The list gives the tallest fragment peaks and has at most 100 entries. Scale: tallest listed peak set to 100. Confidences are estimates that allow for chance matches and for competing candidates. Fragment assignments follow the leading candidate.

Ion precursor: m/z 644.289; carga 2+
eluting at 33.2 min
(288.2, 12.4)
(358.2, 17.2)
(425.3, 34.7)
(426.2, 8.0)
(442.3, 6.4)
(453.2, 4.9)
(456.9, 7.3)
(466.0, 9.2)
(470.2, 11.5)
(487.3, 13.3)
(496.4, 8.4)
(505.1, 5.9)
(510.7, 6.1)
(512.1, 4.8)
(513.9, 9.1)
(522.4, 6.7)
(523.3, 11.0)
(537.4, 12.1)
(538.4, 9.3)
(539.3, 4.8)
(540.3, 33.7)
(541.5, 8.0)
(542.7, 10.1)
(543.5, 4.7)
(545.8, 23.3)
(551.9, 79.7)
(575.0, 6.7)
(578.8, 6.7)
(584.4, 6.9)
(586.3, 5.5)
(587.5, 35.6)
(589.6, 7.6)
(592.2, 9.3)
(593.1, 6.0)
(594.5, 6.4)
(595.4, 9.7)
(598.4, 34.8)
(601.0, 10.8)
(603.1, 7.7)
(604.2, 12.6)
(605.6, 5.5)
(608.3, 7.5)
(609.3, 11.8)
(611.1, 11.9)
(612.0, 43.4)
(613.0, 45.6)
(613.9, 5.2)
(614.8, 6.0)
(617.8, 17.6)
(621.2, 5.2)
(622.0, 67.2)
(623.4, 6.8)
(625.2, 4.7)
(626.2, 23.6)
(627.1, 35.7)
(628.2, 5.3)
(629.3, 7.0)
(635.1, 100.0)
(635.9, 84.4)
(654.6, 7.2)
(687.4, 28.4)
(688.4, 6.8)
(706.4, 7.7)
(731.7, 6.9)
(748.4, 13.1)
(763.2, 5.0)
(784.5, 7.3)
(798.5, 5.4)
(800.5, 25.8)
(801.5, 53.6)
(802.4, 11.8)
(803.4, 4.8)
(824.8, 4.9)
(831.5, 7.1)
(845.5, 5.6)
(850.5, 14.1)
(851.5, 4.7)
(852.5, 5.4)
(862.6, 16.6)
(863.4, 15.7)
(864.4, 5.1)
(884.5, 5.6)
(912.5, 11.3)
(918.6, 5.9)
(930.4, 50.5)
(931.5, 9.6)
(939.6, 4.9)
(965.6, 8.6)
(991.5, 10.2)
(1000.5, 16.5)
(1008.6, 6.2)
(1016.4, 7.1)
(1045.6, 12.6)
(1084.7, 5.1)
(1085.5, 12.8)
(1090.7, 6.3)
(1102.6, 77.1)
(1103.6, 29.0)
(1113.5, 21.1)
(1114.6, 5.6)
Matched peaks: y2 +LR (288.2); y3 +H (425.3); y4 +D (540.3); y5 +F (687.4); y6 +N (801.5); y7 +E (930.4); y7^2 (466.0); y8 +D (1045.6); y9 +G (1102.6); y9^2 (551.9); y10^2 +A (587.5); b4 (358.2); b5 +E (487.3); b7 +NF (748.4); b9 +DH (1000.5); b10 +L (1113.5); y4-18 (522.4); y6-17 (784.5); y7-18 (912.5); y4-17 or y8^2 (523.3); y9-17 or a10 (1085.5); precursor-18^2 (635.1); y3 isotope (426.2); y5 isotope (688.4); y6 isotope (802.4); y7 isotope (931.5); y9 isotope (1103.6); b10 isotope (1114.6)
Peptide call: [+57.0215]-GAGDENFDHLR 0.90
Mods: carbamidomethylation on the N-terminus
Formula: C53H78N18O20
Monoisotopic mass: 1286.5640 Da
Share of listed intensity explained: 46%
Backbone bonds with an ion: 10 of 10
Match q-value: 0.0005

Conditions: The material is from Staphylococcus aureus subsp. aureus str. Newman. Experimental condition: strain: Newman; material: cells; medium: chemically defined medium without methionine; treatment: methionine addition after methionine deprivation; dose: 10 mM methionine; time: 60 min after methionine addition; method: Orbitrap Elite, label-free. Enzymatic digestion was performed using trypsin. The data were collected using CID fragmentation. Expect fragment mass errors of up to 0.5 m/z.